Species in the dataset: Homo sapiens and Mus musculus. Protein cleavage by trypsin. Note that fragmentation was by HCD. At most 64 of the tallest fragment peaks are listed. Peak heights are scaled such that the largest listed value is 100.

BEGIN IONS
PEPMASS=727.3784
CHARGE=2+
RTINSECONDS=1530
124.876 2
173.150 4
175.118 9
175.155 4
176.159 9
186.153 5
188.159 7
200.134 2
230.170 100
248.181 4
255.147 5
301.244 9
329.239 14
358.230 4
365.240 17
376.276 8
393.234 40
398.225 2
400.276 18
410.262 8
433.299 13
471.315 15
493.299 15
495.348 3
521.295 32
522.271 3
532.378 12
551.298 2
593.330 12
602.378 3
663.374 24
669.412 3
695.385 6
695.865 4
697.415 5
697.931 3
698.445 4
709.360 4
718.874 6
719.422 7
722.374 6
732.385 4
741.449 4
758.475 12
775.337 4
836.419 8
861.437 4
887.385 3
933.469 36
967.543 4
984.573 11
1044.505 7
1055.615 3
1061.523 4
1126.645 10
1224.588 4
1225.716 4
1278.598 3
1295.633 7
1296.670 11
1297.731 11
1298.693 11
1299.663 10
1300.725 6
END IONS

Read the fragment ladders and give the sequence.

The neutral mass is 1452.742 Da for the 2+ precursor at m/z 727.3784.

y series, C-terminal end first, starting from the mass of water plus a proton (19.018):
y1 376.276: +357.258 = K(+229.16)
y2 433.299: +57.023 = G
y3 593.330: +160.031 = C(+57.02)
y4 722.374: +129.044 = E
y5 836.419: +114.045 = N
y6 933.469: +97.050 = P
y7 1061.523: +128.054 = Q
From the final y ion to the whole peptide (MH+): 392.23 = Y with the terminal +229.16

b ions in order from the N-terminus, measured from a proton (1.007):
b1 393.234: +392.227 = Y with the terminal +229.16
b2 521.295: +128.061 = Q
b4 732.385: +211.090 = possibly N + P (order not shown)
b5 861.437: +129.052 = E
Delta mass, final b ion to full peptide (MH+ minus water): 574.30 = a stretch that the mass alone does not identify

The peptide comes out as (tmt)-YQPNEC(cam)GK(tmt), calculated mass 1452.744 Da.

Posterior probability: 0.99
Peak labels: 376.276 (y1); 433.299 (y2); 593.330 (y3); 722.374 (y4); 836.419 (y5); 933.469 (y6); 1061.523 (y7); 393.234 (b1); 521.295 (b2); 732.385 (b4); 861.437 (b5); 1044.505 (y7-NH3); 365.240 (a1); 493.299 (a2); 718.874 (precursor-NH3^2+); 230.170 (whole tag)